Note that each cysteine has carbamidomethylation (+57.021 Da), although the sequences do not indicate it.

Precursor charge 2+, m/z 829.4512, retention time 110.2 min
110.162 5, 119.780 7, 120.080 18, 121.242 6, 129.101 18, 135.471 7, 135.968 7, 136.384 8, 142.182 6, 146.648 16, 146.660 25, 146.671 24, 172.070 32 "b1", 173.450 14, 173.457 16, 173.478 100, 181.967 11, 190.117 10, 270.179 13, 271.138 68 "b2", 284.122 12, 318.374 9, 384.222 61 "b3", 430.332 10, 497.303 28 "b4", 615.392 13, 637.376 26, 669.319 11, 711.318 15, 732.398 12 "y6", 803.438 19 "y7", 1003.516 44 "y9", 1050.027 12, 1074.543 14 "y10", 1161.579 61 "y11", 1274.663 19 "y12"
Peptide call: (carb)-QVLLSAAEAAEMILR
How sure: 90%
Precursor mass error: +0.6 ppm
Intensity explained: 46%
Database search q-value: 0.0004
Observed mass: 1656.888 Da
Stretches of unproven order: A7-E8, A10-R15

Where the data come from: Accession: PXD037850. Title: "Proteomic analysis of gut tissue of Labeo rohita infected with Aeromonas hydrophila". Sample origin: Labeo rohita. Experimental condition: material: intestine tissue; treatment: vehicle (PBS injection); time: 48 hours post infection. Proteins were cut into peptides with trypsin. Acquired on Orbitrap Fusion with HCD.